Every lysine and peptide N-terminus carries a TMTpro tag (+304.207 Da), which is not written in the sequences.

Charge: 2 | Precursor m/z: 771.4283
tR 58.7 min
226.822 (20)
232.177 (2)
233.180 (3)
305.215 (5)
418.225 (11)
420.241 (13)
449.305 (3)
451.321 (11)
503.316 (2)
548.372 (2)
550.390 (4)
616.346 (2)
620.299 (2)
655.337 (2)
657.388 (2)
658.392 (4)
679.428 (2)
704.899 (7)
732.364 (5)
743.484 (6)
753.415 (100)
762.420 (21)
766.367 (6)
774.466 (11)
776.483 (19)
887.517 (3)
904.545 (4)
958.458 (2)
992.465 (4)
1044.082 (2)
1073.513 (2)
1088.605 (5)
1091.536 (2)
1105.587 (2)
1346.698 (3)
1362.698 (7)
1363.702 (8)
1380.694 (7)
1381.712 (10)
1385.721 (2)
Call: DW[+31.9898]QPEVK
Assignment confidence: 0.90
Modifications: dioxidation on W2
Chemical formula: C57[13C]14H110N12[15N]4O21
Precursor error: +2.5 ppm
Intensity explained: 30%
Backbone bonds with an ion: 6 of 6
Neutral mass: 1540.842 Da
Matched peaks: whole tag (305.215) | b1 (420.241) | y1 (451.321) | y2 (550.390) | b2-H2O (620.299) | y3 (679.428) | precursor-H2O++ (762.420) | b3 (766.367) | y4 (776.483) | y5-NH3 (887.517) | y5 (904.545) | b5 (992.465) | b6-H2O (1073.513) | b6 (1091.536) | y6-NH3 (1105.587)

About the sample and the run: Protein cleavage by trypsin. Analysis was carried out on Orbitrap Fusion Lumos.